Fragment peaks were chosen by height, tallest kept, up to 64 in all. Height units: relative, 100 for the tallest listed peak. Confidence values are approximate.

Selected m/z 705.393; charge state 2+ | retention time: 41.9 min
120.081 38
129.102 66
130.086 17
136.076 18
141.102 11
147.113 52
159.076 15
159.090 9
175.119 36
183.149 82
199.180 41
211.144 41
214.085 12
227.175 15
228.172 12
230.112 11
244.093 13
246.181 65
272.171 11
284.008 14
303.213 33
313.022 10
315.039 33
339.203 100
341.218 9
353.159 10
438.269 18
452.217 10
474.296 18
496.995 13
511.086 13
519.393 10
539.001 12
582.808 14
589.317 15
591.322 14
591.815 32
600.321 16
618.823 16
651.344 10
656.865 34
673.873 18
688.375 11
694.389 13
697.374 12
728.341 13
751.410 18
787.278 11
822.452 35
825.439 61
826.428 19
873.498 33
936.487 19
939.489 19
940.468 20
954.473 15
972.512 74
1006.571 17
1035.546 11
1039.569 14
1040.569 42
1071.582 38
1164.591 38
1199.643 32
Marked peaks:
- immonium F, 120.081
- y_1-H2O, 129.102
- y_1-NH3, 130.086
- y_1, 147.113
- a_2, 183.149
- b_2, 211.144
- y_2, 246.181
- b_3, 339.203
- int. LQV, 341.218
- b_4, 438.269
- y_4, 474.296
- b_10 2+, 582.808
- y_5, 589.317
- y_10-H2O 2+, 591.322
- y_10-NH3 2+, 591.815
- y_10 2+, 600.321
- y_11 2+, 656.865
- y_6, 688.375
- y_7, 825.439
- b_8, 936.487
- y_8, 972.512
- b_9, 1035.546
- y_9, 1071.582
- b_10, 1164.591
- y_10, 1199.643
Potential peptides:
- PLQVFHVDVEVK, 70%
- PLQVFHVN[Deamidated]VEVK, 20%
More than one peptide fits the precursor and some of the fragments.

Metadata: Species sampled: Homo sapiens. Cleavage enzyme: trypsin. Fragmentation method: HCD.